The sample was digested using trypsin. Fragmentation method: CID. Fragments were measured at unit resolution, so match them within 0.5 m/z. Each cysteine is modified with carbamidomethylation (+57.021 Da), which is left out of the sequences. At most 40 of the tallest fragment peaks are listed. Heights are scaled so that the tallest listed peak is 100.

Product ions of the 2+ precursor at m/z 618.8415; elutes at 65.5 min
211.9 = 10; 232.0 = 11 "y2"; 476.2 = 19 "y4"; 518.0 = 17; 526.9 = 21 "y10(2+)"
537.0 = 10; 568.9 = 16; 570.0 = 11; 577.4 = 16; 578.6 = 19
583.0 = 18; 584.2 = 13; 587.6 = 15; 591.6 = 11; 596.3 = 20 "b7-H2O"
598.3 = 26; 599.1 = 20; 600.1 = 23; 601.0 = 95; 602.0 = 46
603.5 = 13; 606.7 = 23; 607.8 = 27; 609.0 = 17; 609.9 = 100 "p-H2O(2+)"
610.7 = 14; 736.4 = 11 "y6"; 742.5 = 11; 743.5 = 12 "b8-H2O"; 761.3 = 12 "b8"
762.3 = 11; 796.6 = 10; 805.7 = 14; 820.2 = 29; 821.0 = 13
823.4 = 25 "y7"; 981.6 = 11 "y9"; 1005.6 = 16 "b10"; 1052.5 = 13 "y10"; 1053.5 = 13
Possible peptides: {"ALAGTSLFMIGR": "almost certain"}
Elemental formula: C55H93N15O15S
Precursor error: -1.0 ppm
Bond coverage: 6 of 11
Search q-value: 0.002
Termini: one end was not made by the enzyme
Order not shown by the fragments: A1-L2, G4-T5, L7-F8, M9-I10, G11-R12